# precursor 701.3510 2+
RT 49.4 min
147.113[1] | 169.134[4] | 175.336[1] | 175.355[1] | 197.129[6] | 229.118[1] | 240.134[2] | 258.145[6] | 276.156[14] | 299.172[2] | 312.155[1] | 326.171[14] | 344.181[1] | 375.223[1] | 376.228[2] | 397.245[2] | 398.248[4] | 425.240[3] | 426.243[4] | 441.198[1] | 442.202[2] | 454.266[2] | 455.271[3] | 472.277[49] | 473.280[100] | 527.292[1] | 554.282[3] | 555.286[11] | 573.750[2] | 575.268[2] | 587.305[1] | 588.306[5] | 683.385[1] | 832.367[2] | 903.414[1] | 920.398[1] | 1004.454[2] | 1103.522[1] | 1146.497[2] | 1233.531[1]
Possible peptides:
1. VEDVIQMDPVEK, 80%
2. none of these, 20%
Measured neutral mass: 1400.687 Da
Peak assignments: 147.113: y1 | 229.118: b2 | 258.145: y2-H2O | 276.156: y2 | 312.155: int. DPV | 326.171: int. PVE | 375.223: y3 | 441.198: int. DPVE | 454.266: y4-H2O | 472.277: y4 | 587.305: y5

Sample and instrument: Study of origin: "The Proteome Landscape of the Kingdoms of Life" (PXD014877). Sample conditions: organism: Gallus gallus; fraction: high-pH fraction 7. enzyme=trypsin. MS/MS on Q Exactive, fragmentation by HCD.